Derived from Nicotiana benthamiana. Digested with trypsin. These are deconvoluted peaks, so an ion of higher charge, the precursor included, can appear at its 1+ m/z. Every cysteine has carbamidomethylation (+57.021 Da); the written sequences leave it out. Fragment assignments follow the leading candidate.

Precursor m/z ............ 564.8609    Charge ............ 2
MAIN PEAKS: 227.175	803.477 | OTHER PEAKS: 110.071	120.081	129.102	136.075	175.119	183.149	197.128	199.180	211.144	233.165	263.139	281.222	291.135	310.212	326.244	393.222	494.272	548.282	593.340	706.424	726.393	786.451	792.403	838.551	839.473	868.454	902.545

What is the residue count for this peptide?
A total of 10 residues.

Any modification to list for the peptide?
The answer is no.

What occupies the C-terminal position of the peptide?
R = arginine.

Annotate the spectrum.
imm(F) at 120.081, y1 at 175.119, internal PL-28 at 183.149, internal VP at 197.128, a2 at 199.180, internal PL at 211.144, b2 at 227.175, internal LVP at 310.212, b3 at 326.244, y3 at 393.222, y4 at 494.272, y5 at 593.340, y6 at 706.424, y7-17 at 786.451, y7 at 803.477, y8 at 902.545

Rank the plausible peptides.
LLVPLVTAFR (0.99)

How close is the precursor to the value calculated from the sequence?
theoretical_mz=564.8606; error=+0.5 ppm.

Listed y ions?
y1, y3, y4, y5, y6, y7 and y8.

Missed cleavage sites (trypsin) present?
Count: 0.

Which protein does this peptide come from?
Annexin (LOC104238394, A0A1U7XN46, Nicotiana sylvestris), residues 148 to 157; number of other genes with the same peptide: 4.